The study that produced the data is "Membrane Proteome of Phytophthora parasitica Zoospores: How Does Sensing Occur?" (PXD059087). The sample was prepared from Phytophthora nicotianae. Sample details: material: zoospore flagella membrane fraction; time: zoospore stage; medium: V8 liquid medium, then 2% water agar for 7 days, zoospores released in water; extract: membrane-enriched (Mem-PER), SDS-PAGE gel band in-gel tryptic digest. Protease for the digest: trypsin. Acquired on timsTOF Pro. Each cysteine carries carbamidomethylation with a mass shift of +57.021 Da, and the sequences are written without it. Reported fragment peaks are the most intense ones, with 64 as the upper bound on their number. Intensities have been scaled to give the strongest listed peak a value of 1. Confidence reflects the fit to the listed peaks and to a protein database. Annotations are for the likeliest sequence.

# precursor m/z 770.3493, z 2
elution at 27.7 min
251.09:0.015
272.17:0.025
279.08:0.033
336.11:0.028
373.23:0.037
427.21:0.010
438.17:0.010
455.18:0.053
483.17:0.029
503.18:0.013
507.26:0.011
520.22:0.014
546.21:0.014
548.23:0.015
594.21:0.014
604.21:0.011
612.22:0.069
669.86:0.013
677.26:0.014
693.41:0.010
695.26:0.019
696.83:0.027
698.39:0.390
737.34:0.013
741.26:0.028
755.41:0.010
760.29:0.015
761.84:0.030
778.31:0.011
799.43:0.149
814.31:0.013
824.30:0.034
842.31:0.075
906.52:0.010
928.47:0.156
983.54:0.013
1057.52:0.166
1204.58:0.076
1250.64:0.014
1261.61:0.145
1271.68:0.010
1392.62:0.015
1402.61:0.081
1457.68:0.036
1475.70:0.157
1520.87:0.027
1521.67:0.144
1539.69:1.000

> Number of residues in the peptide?
13 residues in total.

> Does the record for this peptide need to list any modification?
Yes. Reportable: oxidation on M1.

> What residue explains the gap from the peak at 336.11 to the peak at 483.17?
A residue mass of 147.07, that of phenylalanine (F), matches the observed gap of 147.06.

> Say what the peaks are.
{"y2": 272.17, "y3": 373.23, "y6": 698.39, "y7": 799.43, "y8": 928.47, "y9": 1057.52, "y10": 1204.58, "y11": 1261.61, "y12(2+)": 696.83, "b2": 279.08, "b3": 336.11, "b4": 483.17, "b5": 612.22, "b6": 741.26, "b7": 842.31, "b5-H2O": 594.21, "b6-CH4SO": 677.26, "b7-CH4SO": 778.31, "b7-H2O": 824.30, "a2": 251.09, "a4": 455.18, "precursor-NH3(2+)": 761.84, "precursor": 1539.69}

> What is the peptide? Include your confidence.
M[+15.9949]MGFEETPLDTPR, 90%; or MM[+15.9949]GFEETPLDTPR, 5%
Positional isomers that this scan does not fully resolve.

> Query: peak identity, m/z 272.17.
The ion at m/z 272.17 is y2, corresponding to the last 2 residues (PR), charge 1+.

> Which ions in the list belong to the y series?
y2, y3, y6, y7, y8, y9, y10, y11 and y12.

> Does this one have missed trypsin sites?
No.